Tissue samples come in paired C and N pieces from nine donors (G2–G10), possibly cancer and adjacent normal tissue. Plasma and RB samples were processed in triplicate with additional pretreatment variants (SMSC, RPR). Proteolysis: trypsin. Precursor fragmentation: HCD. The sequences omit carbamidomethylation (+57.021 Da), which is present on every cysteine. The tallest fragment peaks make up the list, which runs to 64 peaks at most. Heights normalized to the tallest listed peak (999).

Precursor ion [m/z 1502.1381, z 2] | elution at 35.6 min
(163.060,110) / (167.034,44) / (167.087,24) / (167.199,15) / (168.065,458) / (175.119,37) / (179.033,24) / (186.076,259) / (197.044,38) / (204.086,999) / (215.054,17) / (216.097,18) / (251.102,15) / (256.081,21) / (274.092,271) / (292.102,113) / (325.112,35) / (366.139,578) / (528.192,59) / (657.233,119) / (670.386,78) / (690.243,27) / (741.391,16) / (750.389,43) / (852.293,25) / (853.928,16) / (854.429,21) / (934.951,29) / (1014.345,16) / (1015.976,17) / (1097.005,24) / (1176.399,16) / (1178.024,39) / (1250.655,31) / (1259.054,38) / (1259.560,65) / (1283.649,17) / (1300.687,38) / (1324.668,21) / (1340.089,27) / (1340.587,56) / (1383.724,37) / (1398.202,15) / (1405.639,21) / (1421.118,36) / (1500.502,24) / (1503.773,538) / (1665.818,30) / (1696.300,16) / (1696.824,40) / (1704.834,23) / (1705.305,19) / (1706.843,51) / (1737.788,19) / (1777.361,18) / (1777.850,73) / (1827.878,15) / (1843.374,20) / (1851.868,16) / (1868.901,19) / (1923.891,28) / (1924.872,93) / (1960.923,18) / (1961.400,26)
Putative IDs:
#1 SYFSSLNLTIR carrying about 1703 Da of N-glycan of unsettled composition (prob. 0.90)
Peak annotations: [(168.07, "ox HexNAc-2H2O"), (175.12, "y1"), (186.08, "ox HexNAc-H2O"), (204.09, "ox HexNAc"), (251.10, "b2"), (366.14, "ox HexHexNAc"), (528.19, "ox Hex2HexNAc"), (853.93, "Y2++"), (854.43, "Y2++ isotope"), (934.95, "Y3++"), (1015.98, "Y4++"), (1097.01, "Y5++"), (1300.69, "Y0"), (1503.77, "Y1"), (1706.84, "Y2"), (1868.90, "Y3")]